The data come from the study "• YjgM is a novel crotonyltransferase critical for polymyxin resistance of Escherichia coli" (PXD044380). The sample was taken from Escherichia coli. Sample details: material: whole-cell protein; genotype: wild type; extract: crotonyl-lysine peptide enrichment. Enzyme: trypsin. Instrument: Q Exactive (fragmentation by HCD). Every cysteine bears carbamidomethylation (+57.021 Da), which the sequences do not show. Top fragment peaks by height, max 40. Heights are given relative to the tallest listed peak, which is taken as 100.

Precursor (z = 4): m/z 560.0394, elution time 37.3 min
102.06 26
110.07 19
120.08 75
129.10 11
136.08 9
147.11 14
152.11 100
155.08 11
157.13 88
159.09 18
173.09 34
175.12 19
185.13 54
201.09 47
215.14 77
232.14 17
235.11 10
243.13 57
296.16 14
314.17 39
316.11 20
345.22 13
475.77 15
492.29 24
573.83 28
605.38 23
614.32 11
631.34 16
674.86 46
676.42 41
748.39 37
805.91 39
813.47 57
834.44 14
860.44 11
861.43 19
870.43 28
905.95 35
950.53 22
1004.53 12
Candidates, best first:
1. IEALAEDFSDK[Crotonyl]HHALFLGR	almost certain
Modified residues: crotonylation on K11 | Matched intensity: 83% | Bonds covered: 17 of 18 | Source protein: Glutamine--fructose-6-phosphate aminotransferase [isomerizing] (glmS, Q8XEG2) | Species: Escherichia coli | Order taken from the database: I1-E2
What each peak is: 175.12 -> y1 | 232.14 -> y2 | 345.22 -> y3 | 492.29 -> y4 | 605.38 -> y5 | 676.42 -> y6 | 813.47 -> y7 | 950.53 -> y8 | 475.77 -> y8²⁺ | 573.83 -> y9²⁺ | 631.34 -> y10²⁺ | 674.86 -> y11²⁺ | 748.39 -> y12²⁺ | 805.91 -> y13²⁺ | 870.43 -> y14²⁺ | 905.95 -> y15²⁺ | 243.13 -> b2 | 314.17 -> b3 | 861.43 -> y14-H2O²⁺ | 296.16 -> b3-H2O | 215.14 -> a2 | 157.13 -> internal AL-CO | 173.09 -> internal EA-CO | 185.13 -> internal AL | 201.09 -> internal EA | 235.11 -> internal FS | 316.11 -> internal AED | 102.06 -> imm(E) | 110.07 -> imm(H) | 120.08 -> imm(F)